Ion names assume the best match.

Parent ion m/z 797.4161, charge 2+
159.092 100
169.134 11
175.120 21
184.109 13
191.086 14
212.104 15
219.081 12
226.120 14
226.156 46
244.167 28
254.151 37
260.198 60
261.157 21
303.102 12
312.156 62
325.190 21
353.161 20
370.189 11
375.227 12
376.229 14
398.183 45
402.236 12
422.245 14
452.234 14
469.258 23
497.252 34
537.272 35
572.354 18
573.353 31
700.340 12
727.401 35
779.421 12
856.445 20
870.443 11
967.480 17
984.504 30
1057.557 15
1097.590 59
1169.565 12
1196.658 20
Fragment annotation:
* 244.167 = y2
* 402.236 = y4
* 727.401 = y7
* 856.445 = y8
* 984.504 = y9
* 1097.590 = y10
* 1196.658 = y11
* 212.104 = b2
* 398.183 = b3
* 497.252 = b4
* 226.156 = y2-H2O
* 967.480 = y9-NH3
* 184.109 = a2
* 370.189 = a3
* 469.258 = a4
* 159.092 = imm W
Rank 1: [Carbamidomethyl]-GPWVIQEPDLSAPK
P(correct): 70%
Not ruled out: none
Neutral mass: 1592.818 Da

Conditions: Origin (species): Bombyx mori. Conditions of this sample: material: whole animal; time: pupa, day 3 post-pupation; stage: pupa. Cleavage enzyme: trypsin. MS/MS on Orbitrap Exploris 480, fragmentation by HCD.